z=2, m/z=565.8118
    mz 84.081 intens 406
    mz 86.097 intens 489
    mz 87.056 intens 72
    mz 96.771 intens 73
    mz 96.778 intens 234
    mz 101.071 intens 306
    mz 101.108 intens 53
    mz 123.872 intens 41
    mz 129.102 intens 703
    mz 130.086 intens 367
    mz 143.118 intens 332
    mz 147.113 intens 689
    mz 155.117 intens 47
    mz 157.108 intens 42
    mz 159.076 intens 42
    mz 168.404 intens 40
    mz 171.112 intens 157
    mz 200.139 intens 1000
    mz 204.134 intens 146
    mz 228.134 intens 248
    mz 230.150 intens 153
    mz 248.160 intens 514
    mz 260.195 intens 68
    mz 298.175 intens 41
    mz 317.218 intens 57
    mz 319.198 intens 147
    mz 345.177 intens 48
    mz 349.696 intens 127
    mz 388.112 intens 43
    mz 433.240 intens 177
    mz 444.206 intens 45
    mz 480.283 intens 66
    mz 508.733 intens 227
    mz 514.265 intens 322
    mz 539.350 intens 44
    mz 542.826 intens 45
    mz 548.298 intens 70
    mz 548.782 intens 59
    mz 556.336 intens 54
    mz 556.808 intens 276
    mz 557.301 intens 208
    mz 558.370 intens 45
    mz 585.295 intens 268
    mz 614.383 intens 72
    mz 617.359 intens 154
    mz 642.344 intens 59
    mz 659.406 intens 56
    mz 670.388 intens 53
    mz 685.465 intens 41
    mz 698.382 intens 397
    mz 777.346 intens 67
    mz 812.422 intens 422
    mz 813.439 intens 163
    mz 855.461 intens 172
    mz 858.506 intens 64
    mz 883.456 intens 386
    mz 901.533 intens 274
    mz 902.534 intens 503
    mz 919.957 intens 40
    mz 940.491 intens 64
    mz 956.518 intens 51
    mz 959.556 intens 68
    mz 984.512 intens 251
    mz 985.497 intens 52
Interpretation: RLEDAINATK
Match probability: 75%
Lower-ranked matches: RIEDALNATK (prob. 25%)
Mass alone cannot separate the I and L versions.
Precursor neutral mass: 1129.609 Da
Assignments, assuming the first: y1 at 147.11, y2 at 248.16, y3 at 319.20, y4 at 433.24, y6 at 617.36, b4 at 514.27, b5 at 585.30, b6 at 698.38, b6^2+ at 349.70, b7 at 812.42, b8 at 883.46, b9 at 984.51, y1-H2O at 129.10, y1-NH3 at 130.09, y2-H2O at 230.15, y9-H2O at 956.52, a6 at 670.39, prec-H2O^2+ at 556.81, prec-NH3^2+ at 557.30, IN-CO internal at 200.14, IN internal at 228.13, imm K-NH3 at 84.08, imm L/I at 86.10, imm N at 87.06, imm K at 101.11

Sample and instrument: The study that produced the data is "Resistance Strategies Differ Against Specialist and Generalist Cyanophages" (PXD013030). The sample: organism: Synechococcus; treatment: cyanophage infection. Proteolytic enzyme: trypsin. The instrument was Q Exactive, and the fragmentation method was HCD.